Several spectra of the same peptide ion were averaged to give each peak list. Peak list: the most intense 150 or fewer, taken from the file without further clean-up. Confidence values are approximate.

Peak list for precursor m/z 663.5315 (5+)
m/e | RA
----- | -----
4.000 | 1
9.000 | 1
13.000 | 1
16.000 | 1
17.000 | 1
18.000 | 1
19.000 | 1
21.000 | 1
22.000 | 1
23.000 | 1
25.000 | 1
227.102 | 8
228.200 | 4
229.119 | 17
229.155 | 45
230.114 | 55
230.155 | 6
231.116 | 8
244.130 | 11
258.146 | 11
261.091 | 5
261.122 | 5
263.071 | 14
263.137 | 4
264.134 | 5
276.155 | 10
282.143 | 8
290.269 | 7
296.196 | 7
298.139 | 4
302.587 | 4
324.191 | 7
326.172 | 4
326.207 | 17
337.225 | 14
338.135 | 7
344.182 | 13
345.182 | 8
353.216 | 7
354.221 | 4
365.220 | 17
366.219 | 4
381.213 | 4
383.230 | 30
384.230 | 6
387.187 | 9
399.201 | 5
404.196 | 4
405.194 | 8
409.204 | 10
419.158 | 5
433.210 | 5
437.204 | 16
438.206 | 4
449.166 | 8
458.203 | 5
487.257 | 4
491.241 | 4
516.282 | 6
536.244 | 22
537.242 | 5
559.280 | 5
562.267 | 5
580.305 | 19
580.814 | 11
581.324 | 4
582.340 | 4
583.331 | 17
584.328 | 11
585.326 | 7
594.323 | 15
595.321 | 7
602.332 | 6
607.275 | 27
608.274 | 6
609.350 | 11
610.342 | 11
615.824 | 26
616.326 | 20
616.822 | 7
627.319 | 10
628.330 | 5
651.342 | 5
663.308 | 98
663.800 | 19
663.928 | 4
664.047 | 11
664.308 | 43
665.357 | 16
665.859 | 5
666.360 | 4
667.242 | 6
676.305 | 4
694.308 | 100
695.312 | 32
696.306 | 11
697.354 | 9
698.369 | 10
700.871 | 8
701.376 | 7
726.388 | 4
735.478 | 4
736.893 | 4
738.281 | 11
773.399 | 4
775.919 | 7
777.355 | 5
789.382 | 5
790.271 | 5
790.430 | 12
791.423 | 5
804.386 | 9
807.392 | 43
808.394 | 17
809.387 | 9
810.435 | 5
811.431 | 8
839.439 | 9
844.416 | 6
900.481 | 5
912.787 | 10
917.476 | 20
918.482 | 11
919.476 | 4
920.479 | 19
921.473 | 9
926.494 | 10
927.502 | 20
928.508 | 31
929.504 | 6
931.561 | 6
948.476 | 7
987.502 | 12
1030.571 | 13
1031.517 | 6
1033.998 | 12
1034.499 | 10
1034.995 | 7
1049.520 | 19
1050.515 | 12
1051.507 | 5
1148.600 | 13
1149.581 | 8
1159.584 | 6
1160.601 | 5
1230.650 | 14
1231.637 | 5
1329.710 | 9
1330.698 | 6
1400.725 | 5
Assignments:
mz,ion
276.155,y2 +EK
405.194,y3 +E
536.244,y4 +M
607.275,y5 +A
694.308,y6 +S
807.392,y7 +I
404.196,y7 2+
920.479,y8 +L
1049.520,y9 +E
1148.600,y10 +V
433.210,b4
804.386,b7 +KDQ
917.476,b8 +I
1030.571,b9 +I
1159.584,b10 +E
580.305,b10 2+
1230.650,b11 +A
615.824,b11 2+
1329.710,b12 +V
665.357,b12 2+
1400.725,b13 +A
700.871,b13 2+
1033.998,b19 2+
258.146,y2-H2O
387.187,y3-H2O
676.305,y6-H2O
789.382,y7-H2O
1031.517,y9-H2O
844.416,b16-H2O 2+
229.119,int(VE)
244.130,int(KD)
261.091,int(ME)
263.071,int(M(+15.99)D)
345.182,int(TKD)
419.158,int(SAME)
449.166,int(SVM(+15.99)D)
537.242,y4 iso1
580.814,b10 2+ iso1
581.324,b10 2+ iso2
608.274,y5 iso1
616.326,b11 2+ iso1
616.822,b11 2+ iso2
665.859,b12 2+ iso1
666.360,b12 2+ iso2
695.312,y6 iso1
696.306,y6 iso2
701.376,b13 2+ iso1
808.394,y7 iso1
809.387,y7 iso2
918.482,b8 iso1
919.476,b8 iso2
921.473,y8 iso1
1034.499,b19 2+ iso1
1034.995,b19 2+ iso2
1050.515,y9 iso1
1051.507,y9 iso2
1160.601,b10 iso1
1231.637,b11 iso1
1330.698,b12 iso1
Shortlist: {"MSITKDQIIEAVAAM(+15.99)SVM(+15.99)DVVELISAMEEK": "99%"}
PTMs: oxidation on M15 and oxidation on M18
Chemical formula: C140H241N33O50S4
Monoisotopic mass: 3312.6213 Da
Intensity explained: 46%
Cleavages seen: 18 of 29
Protein match: Large ribosomal subunit protein bL12 (rplL, P0A7K2)
Protein positions: 1-30
Organism: Escherichia coli
Order not fixed by the main ion series: M1-T4, K5-Q7, A14-D19, E29-K30

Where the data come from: The sample material stems from Escherichia coli. Fragmentation: HCD.